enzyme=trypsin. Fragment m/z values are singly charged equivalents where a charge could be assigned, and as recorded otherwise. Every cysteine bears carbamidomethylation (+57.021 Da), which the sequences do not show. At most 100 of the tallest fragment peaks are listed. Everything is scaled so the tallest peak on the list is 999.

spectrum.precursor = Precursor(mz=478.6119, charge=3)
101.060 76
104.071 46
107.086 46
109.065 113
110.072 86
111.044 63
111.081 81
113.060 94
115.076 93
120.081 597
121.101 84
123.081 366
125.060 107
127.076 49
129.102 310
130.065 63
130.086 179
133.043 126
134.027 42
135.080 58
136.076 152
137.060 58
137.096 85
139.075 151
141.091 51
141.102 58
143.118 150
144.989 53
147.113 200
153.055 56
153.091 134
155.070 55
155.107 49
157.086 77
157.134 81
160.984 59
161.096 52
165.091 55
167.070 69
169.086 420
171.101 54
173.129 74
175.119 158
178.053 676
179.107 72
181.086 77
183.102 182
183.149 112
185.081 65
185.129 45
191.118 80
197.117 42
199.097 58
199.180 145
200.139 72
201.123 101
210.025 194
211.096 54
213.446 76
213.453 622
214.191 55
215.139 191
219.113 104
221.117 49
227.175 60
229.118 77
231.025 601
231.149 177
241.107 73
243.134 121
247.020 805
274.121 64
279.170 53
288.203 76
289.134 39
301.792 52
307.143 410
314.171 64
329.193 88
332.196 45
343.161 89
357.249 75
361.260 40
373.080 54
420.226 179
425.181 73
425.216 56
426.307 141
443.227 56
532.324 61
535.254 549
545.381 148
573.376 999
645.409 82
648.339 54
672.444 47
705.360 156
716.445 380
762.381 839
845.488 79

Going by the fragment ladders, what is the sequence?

With m/z 478.6119 and charge 3+, the precursor has a neutral mass of 1432.814 Da.

Start at 19.018 (water plus a proton) and follow the y series from the C-terminus:
y1 147.113: +128.095 = K
y2 307.143: +160.030 = C(+57.02)
y3 420.226: +113.083 = L/I
y4 535.254: +115.028 = D
y5 648.339: +113.085 = L/I
y6 705.360: +57.021 = G
y7 762.381: +57.021 = G
Gap from the last y ion to MH+: 671.44 = a stretch that the mass alone does not identify

Series: b; read from: N-terminus; start: a proton (1.007):
b? 426.307: +425.300 = a stretch that the mass alone does not identify
b? 573.376: +147.069 = F
b? 672.444: +99.068 = V

Combined: <gap 425.300>FVGGLDLCK. These steps give only the mass of each gap. L is written for L/I.

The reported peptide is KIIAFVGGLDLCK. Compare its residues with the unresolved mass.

Gap 425.300 -> KIIA (425.300)
The peptide's calculated mass is 1432.811 Da.

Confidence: 0.99
Peak identities: 120.081 [imm. F], 129.102 [y(1)-H2O], 130.086 [y(1)-NH3], 133.043 [imm. C(cam)], 147.113 [y(1)], 214.191 [a(2)], 289.134 [y(2)-H2O], 307.143 [y(2)], 332.196 [internal-IAF], 343.161 [internal-GGLD], 420.226 [y(3)], 426.307 [b(4)], 535.254 [y(4)], 545.381 [a(5)], 573.376 [b(5)], 648.339 [y(5)], 672.444 [b(6)], 705.360 [y(6)], 762.381 [y(7)]